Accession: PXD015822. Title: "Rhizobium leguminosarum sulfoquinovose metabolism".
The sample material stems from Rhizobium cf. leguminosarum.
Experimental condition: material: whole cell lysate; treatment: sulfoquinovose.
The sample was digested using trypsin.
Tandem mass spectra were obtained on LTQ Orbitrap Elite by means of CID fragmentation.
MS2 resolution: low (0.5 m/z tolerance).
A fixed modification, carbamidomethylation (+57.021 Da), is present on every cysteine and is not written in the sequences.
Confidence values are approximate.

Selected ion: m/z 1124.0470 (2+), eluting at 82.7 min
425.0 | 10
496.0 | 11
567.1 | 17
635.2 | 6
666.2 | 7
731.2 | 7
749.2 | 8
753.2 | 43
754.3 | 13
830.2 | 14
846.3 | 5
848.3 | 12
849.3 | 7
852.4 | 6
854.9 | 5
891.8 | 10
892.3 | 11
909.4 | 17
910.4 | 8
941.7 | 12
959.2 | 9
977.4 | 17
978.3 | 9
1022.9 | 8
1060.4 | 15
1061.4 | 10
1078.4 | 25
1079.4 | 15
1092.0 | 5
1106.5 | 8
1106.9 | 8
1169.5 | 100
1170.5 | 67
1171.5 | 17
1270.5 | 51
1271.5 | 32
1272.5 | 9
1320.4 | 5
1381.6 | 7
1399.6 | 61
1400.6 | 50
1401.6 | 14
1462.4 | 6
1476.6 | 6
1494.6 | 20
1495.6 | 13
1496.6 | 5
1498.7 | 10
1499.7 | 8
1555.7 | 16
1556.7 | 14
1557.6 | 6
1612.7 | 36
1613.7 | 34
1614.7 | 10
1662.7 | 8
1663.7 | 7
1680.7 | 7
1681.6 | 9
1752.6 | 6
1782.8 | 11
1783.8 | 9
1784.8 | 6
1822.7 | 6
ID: SDYVGLGGVETPYGVSVAASYR, probability 0.99
Modifications: none
Bond coverage: 16 of 21
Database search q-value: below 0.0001
Precursor neutral mass: 2246.079 Da
Stretches of unproven order: S1-D2, G5-L6, P12-Y13, S20-R22
Peak labels: 1169.5: y11 | 1170.5: y11 M+1 | 1399.6: y13 | 1270.5: y12 | 1400.6: y13 M+1 | 753.2: y7 | 1612.7: y16 | 1613.7: y16 M+1 | 1271.5: y12 M+1 | 1078.4: b11 | 1494.6: b15 | 567.1: y5 | 909.4: y9 | 977.4: b10 | 1555.7: y15 | 1079.4: b11 M+1 | 1060.4: b11-H2O | 830.2: b9-H2O | 1556.7: y15 M+1 | 1495.6: b15 M+1 | 754.3: y7 M+1 | 941.7: y19++ | 848.3: b9 | 1782.8: y18 | 496.0: y4 | 1061.4: b11-H2O M+1 | 891.8: y18++ | 425.0: y3 | 1498.7: y14 | 1783.8: y18 M+1 | 978.3: b10 M+1 | 959.2: b10-H2O | 1681.6: b17 M+1 | 1662.7: b17-H2O | 1499.7: y14 M+1 | 1022.9: y20++ | 910.4: y9 M+1 | 749.2: b8 | 731.2: b8-H2O | 849.3: b9 M+1 | 1680.7: b17 | 1381.6: y13-H2O | 666.2: y6 | 1476.6: b15-H2O | 635.2: b6 | 852.4: y8 | 1822.7: b19 | 1320.4: b13-H2O